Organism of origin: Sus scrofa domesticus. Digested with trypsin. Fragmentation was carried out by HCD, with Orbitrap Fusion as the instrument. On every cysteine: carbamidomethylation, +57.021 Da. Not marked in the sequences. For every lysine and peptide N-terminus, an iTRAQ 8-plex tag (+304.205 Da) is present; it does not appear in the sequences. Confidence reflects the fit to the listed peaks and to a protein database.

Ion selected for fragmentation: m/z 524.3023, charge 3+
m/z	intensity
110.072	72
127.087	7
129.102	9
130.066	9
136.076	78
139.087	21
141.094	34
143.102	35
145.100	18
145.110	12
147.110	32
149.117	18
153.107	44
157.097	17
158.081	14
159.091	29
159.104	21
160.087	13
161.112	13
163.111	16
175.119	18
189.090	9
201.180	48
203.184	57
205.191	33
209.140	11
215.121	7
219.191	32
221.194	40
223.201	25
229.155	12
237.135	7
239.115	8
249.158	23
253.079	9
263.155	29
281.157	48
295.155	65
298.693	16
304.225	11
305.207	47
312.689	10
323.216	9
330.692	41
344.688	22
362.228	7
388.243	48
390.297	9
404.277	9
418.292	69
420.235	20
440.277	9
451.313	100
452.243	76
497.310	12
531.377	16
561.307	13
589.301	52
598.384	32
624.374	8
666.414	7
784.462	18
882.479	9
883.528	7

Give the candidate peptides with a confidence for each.
M[+15.9949]HVVWFK, probability 0.99

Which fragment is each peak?
imm. H = 110.072 | imm. W = 159.091 | b2^2 = 295.155 | cleaved tag = 305.207 | b3^2 = 344.688 | y1 = 451.313 | b1 = 452.243 | a2 = 561.307 | b2 = 589.301 | y2 = 598.384 | b3-CH4SO = 624.374 | y3 = 784.462 | y4 = 883.528

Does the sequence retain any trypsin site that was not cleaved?
No, none.

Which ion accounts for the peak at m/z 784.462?
The peak at m/z 784.462 belongs to y3, i.e. the last 3 residues (WFK), charge 1+.